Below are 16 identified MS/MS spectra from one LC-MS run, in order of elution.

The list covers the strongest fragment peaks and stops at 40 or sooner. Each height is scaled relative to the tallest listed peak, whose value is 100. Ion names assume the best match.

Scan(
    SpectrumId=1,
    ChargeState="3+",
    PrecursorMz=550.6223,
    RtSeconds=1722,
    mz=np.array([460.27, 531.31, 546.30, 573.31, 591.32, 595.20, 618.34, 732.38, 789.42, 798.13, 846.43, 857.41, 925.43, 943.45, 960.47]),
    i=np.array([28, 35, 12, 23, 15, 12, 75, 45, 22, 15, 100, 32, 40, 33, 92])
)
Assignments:
* 460.27 = y4
* 531.31 = y5
* 573.31 = b6-H2O
* 591.32 = b6
* 618.34 = y6
* 732.38 = y7
* 789.42 = y8
* 846.43 = y9
* 943.45 = y10-NH3
* 960.47 = y10
Interpretation: IIYGGSVNGGNSAELAK
Probability: 99%

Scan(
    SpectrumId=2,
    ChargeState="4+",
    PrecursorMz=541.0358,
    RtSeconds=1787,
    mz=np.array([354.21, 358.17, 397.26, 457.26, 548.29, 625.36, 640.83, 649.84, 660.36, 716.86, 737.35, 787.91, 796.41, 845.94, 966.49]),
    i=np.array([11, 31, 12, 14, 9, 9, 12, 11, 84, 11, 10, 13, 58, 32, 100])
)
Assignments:
* 358.17 = b3
* 397.26 = y3
* 625.36 = y5
* 660.36 = y11^2
* 787.91 = y14-NH3^2
* 796.41 = y14^2
* 845.94 = y15^2
* 966.49 = y8
Interpretation: DELIVGSQPQKPEDIDHLK
Probability: 90%

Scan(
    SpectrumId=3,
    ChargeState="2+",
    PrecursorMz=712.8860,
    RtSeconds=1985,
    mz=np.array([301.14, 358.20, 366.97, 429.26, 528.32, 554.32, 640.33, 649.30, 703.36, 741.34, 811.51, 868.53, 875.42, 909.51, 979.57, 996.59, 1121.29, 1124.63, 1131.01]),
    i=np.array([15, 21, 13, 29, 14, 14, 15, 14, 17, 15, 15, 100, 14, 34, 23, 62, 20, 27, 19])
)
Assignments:
* 358.20 = y4
* 528.32 = y6
* 554.32 = y12-NH3^2
* 811.51 = y9
* 868.53 = y10
* 979.57 = y11-NH3
* 996.59 = y11
* 1124.63 = y12
Interpretation: GGWQQGGILVAGPGK
Probability: 90%

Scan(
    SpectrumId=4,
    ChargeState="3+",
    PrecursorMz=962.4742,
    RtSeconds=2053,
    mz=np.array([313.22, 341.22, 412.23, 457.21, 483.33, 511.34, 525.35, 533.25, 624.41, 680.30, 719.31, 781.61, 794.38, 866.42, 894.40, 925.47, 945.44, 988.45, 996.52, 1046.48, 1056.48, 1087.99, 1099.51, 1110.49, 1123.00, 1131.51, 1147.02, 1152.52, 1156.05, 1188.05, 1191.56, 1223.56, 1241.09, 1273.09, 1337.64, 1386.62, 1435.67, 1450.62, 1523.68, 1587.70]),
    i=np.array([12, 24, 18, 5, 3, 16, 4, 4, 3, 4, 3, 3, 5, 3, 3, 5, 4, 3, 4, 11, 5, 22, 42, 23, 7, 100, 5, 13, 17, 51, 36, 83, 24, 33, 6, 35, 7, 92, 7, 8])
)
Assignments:
* 313.22 = a4
* 341.22 = b4
* 533.25 = y5
* 624.41 = b7
* 680.30 = y6
* 894.40 = y16^2
* 1046.48 = y10-CH4SO
* 1087.99 = y20^2
* 1099.51 = y21-CH4SO^2
* 1110.49 = y10
* 1123.00 = y21-NH3^2
* 1131.51 = y21^2
* 1156.05 = y22-CH4SO^2
* 1188.05 = y22^2
* 1191.56 = y23-CH4SO^2
* 1223.56 = y23^2
* 1241.09 = y24-CH4SO^2
* 1273.09 = y24^2
* 1386.62 = y13-CH4SO
* 1450.62 = y13
* 1523.68 = y14-CH4SO
* 1587.70 = y14
Interpretation: GLAVVAISSNSVVTHPQDGPEFM[+15.9949]AEDAK
Probability: 90%

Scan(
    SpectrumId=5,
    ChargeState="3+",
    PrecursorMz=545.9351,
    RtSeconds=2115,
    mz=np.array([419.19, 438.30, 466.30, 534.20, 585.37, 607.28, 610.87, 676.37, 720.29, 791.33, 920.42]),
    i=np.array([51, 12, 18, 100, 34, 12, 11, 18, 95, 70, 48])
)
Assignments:
* 419.19 = y3
* 585.37 = b5
* 720.29 = y5
* 791.33 = y6
Interpretation: FKPVIMEAWDEDR
Probability: 90%

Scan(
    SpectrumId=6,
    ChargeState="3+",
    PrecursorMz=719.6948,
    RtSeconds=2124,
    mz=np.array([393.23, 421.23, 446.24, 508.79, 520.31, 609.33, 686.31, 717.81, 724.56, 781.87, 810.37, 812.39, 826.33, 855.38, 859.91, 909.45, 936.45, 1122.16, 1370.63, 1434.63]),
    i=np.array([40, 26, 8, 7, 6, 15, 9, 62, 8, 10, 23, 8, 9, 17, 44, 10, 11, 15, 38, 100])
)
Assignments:
* 520.31 = b5-H2O
* 609.33 = y5
* 717.81 = y12^2
* 781.87 = y13^2
* 810.37 = y14^2
* 855.38 = y7
* 859.91 = y15^2
* 909.45 = y16^2
* 1370.63 = y12-CH4SO
* 1434.63 = y12
Interpretation: EPLVVGKPSTFM[+15.9949]MDYLADK
Probability: 85%

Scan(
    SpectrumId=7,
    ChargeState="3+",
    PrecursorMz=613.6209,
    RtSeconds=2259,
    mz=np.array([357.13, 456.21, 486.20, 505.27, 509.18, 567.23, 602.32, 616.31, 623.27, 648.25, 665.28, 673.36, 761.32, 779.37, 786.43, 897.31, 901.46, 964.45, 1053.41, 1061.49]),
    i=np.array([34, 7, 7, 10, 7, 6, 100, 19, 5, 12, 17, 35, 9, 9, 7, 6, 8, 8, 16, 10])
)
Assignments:
* 505.27 = y5
* 509.18 = internal C[+57.0215]SNF
* 602.32 = y6
* 648.25 = b6-NH3
* 665.28 = b6
* 673.36 = y7
* 761.32 = b7-NH3
* 786.43 = y8
* 901.46 = y9
* 1053.41 = b9
* 1061.49 = y10
Interpretation: GVC[+57.0215]SNFLC[+57.0215]DLAPGSDVK
Probability: 90%

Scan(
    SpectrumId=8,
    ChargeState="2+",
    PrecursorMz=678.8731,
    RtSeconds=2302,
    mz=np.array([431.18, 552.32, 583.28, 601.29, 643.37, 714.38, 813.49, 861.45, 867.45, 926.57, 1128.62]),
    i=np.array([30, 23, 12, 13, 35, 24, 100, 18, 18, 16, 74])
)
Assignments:
* 431.18 = b4
* 601.29 = b6
* 643.37 = y6
* 813.49 = y8
* 926.57 = y9
* 1128.62 = y11
Interpretation: DLSDLGINVSVPK
Probability: 90%

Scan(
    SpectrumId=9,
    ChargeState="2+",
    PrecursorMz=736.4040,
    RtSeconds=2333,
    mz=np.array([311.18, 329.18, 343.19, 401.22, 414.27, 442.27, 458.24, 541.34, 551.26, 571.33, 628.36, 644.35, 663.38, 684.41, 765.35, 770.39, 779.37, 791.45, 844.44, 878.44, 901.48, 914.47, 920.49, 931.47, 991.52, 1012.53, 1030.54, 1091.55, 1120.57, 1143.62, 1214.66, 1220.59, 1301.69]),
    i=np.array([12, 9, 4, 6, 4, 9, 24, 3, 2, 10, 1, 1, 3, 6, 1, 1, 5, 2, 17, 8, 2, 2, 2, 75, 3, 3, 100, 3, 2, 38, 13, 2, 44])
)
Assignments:
* 311.18 = b4-H2O
* 329.18 = b4
* 401.22 = y3
* 414.27 = a5
* 442.27 = b5
* 458.24 = y4
* 541.34 = b6
* 571.33 = y5
* 628.36 = b7
* 684.41 = y6
* 770.39 = b8-H2O
* 844.44 = y7
* 901.48 = b9
* 931.47 = y8
* 1012.53 = y9-H2O
* 1030.54 = y9
* 1143.62 = y10
* 1214.66 = y11
* 1301.69 = y12
Interpretation: AVSAIVSC[+57.0215]LLGPER
Probability: 99%

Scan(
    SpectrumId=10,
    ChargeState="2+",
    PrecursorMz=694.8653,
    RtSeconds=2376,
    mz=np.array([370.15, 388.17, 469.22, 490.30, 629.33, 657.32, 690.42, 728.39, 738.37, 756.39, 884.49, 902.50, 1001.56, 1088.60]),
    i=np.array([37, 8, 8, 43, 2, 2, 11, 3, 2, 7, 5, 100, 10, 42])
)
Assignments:
* 469.22 = b4-H2O
* 490.30 = y4
* 629.33 = y11-NH3^2
* 657.32 = internal PDSLPF
* 690.42 = y6
* 884.49 = y8-H2O
* 902.50 = y8
* 1001.56 = y9
* 1088.60 = y10
Interpretation: NWSVPDSLPFVK
Probability: 90%

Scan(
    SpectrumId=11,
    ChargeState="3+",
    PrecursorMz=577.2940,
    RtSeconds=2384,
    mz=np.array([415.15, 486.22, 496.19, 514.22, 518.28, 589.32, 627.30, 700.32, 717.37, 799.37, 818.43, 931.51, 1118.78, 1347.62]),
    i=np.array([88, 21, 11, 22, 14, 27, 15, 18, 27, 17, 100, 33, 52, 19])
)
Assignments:
* 415.15 = internal PDSD
* 514.22 = internal PDSDV
* 518.28 = y4
* 589.32 = y5
* 627.30 = internal PDSDVI
* 799.37 = b7
* 818.43 = y7
* 931.51 = y8
Interpretation: WVPDSDVITQALEEK
Probability: 90%

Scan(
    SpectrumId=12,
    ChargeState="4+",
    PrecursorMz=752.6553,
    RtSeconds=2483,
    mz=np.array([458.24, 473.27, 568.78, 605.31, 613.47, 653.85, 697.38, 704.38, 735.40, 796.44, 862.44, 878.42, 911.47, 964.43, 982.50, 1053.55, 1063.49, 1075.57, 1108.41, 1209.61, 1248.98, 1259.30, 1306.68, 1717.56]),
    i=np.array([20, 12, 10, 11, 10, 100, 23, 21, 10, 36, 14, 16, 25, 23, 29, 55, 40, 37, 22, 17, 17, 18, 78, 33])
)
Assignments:
* 605.31 = y12^2
* 653.85 = y13^2
* 697.38 = y6
* 704.38 = y14^2
* 796.44 = y7
* 911.47 = y8
* 982.50 = y9
* 1053.55 = y10
* 1306.68 = y13
Interpretation: LNPLVSSLSLYDIANTPGVAADVGHINTR
Probability: 90%

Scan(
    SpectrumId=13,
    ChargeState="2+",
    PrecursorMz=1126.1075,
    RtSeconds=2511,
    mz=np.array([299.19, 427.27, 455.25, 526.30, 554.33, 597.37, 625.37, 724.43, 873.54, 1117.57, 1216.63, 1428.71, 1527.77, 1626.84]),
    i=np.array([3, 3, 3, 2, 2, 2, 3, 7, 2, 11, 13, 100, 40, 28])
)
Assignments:
* 597.37 = a7
* 625.37 = b7
* 724.43 = b8
* 1117.57 = y9
* 1216.63 = y10
* 1428.71 = y12
* 1527.77 = y13
* 1626.84 = y14
Interpretation: AVGVQGLVVPDVPLEETEMLR
Probability: 90%

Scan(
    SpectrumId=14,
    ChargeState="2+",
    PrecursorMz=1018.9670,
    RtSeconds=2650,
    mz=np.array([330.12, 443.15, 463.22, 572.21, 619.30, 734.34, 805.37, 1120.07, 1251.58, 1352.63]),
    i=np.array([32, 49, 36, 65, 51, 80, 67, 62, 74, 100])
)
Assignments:
* 463.22 = y4
* 572.21 = b5
* 619.30 = y6
* 734.34 = y7
* 805.37 = y8
* 1251.58 = y12
* 1352.63 = y13
Interpretation: [-17.0265]-QMAEEITSM[+15.9949]LVADGVSNDK
Probability: 90%

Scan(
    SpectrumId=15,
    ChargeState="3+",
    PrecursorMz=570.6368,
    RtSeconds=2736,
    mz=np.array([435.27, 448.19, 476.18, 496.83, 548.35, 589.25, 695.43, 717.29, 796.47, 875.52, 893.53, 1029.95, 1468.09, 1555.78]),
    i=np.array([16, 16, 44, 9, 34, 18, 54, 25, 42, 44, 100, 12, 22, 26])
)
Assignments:
* 435.27 = y3
* 448.19 = a4
* 476.18 = b4
* 548.35 = y4
* 695.43 = y5
* 796.47 = y6
* 875.52 = y7-H2O
* 893.53 = y7
Interpretation: DM[+15.9949]NVIEVPTFLFIR
Probability: 90%

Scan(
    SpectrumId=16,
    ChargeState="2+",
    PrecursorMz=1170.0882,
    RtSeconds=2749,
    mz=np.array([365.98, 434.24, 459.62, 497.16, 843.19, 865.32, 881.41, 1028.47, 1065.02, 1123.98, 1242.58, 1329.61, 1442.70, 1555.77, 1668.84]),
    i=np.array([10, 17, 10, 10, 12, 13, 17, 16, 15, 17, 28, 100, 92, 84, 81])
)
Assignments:
* 434.24 = y4
* 881.41 = y8
* 1028.47 = y9
* 1242.58 = y11
* 1329.61 = y12
* 1442.70 = y13
* 1555.77 = y14
* 1668.84 = y15
Interpretation: NNNGTGLLLLSDVFGFQDSATR
Probability: 90%

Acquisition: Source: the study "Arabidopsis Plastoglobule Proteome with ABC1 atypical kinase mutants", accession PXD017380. The analysed material came from Arabidopsis thaliana. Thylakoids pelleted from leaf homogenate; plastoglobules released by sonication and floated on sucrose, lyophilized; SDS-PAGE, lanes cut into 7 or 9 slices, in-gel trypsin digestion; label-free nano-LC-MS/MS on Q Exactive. Sample details: strain: Col-0; time: 2.5 weeks growth; medium: soil, 16 hour photoperiod. The proteins had been digested by trypsin. The peptides were measured on Q Exactive.